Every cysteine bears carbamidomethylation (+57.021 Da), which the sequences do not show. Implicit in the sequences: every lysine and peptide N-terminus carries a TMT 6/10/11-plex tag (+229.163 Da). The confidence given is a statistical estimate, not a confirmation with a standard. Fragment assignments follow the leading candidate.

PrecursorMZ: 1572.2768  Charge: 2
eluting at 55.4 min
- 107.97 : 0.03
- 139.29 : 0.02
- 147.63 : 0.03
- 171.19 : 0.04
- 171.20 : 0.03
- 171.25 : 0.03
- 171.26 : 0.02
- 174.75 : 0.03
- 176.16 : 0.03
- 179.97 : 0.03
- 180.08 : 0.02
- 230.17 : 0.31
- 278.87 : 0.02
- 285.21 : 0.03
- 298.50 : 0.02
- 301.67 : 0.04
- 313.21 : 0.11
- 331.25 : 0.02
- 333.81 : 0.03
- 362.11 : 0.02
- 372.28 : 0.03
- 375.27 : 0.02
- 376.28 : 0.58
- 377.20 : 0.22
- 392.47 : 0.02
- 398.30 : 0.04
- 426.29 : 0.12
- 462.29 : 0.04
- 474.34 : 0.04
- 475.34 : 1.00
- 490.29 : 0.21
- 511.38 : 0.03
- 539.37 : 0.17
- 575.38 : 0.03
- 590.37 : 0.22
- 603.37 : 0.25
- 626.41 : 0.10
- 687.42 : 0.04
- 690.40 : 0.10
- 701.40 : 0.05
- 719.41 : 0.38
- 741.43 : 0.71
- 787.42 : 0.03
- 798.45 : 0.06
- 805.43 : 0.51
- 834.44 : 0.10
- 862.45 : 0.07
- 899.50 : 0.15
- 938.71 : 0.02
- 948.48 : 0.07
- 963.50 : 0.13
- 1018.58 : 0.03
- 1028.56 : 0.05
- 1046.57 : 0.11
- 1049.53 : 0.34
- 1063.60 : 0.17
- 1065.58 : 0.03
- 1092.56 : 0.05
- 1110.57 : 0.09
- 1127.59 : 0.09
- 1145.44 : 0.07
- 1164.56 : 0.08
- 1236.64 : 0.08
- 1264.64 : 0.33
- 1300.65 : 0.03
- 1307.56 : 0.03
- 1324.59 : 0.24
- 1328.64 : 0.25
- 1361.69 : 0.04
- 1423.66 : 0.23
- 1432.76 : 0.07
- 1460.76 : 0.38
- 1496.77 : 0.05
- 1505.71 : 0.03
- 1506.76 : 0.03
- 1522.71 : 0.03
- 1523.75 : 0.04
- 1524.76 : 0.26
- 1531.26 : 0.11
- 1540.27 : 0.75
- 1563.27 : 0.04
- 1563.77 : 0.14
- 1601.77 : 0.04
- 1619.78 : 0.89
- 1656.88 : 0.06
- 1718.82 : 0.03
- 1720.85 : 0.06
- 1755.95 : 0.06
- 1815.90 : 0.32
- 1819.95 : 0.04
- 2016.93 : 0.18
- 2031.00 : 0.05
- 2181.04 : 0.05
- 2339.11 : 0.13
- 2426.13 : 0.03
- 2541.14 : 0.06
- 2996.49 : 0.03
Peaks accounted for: y(1)+ +K 376.28; y(2)+ +V 475.34; y(3)+ +D 590.37; y(4)+ +E 719.41; y(5)+ +D 834.44; y(6)+ +N 948.48; y(7)+ +T 1049.53; y(8)+ +D 1164.56; y(9)+ +C 1324.59; y(10)+ +V 1423.66; y(11)+ +V 1522.71; y(12)+ +P 1619.78; y(14)+ +PV 1815.90; y(16)+ +FW[Dioxidation] 2181.04; y(18)+ +GT 2339.11; b(1)+ +M[Oxidation] 377.20; b(2)+ +L 490.29; b(3)+ +L 603.37; b(4)+ +S 690.40; b(5)+ +D 805.43; b(6)+ +G 862.45; b(7)+ +T 963.50; b(8)+ +F 1110.57; b(9)+ +W[Dioxidation] 1328.64; b(11)+ +PV 1524.76; b(14)+ +PVV 1819.95; y(4)-H2O+ 701.40; y(9)-NH3+ 1307.56; y(12)-H2O+ 1601.77; y(15)-NH3+ 2016.93; b(2)-CH4SO+ 426.29; b(3)-CH4SO+ 539.37; b(4)-CH4SO+ 626.41; b(5)-CH4SO+ 741.43; b(5)-H2O+ 787.42; b(6)-CH4SO+ 798.45; b(7)-CH4SO+ 899.50; b(8)-CH4SO+ 1046.57; b(8)-H2O+ 1092.56; b(9)-CH4SO+ 1264.64; b(10)-CH4SO+ 1361.69; b(11)-CH4SO+ 1460.76; b(11)-H2O+ 1506.76; b(13)-CH4SO+ 1656.88; b(14)-CH4SO+ 1755.95; b(16)-CH4SO+ 2031.00; a(2)+ 462.29; a(3)+ 575.38; a(9)+ 1300.65; a(11)+ 1496.77; precursor-CH4SO++ 1540.27; precursor-H2O++ 1563.27; cleaved tag 230.17
Putative peptide: M[Oxidation]LLSDGTFW[Dioxidation]PVPVVCDTNDEDVK
Est. probability: 0.90
Mods: oxidation on M1 and dioxidation on W9
Chemical formula: C132[13C]8H217N29[15N]2O46S2
Monoisotopic mass: 3142.5244 Da
Backbone bonds with an ion: 21 of 22
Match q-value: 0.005
Neutral mass: 3142.539 Da
Residues whose order the peaks leave open: P10-V11

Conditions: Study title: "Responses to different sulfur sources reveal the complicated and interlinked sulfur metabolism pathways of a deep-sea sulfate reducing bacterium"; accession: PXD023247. Sample organism: Oceanidesulfovibrio marinus. Conditions of this sample: run type: fraction series; strain: CS1; material: cells. Digestion was done with trypsin. Acquisition details: instrument Q Exactive Plus, fragmentation HCD.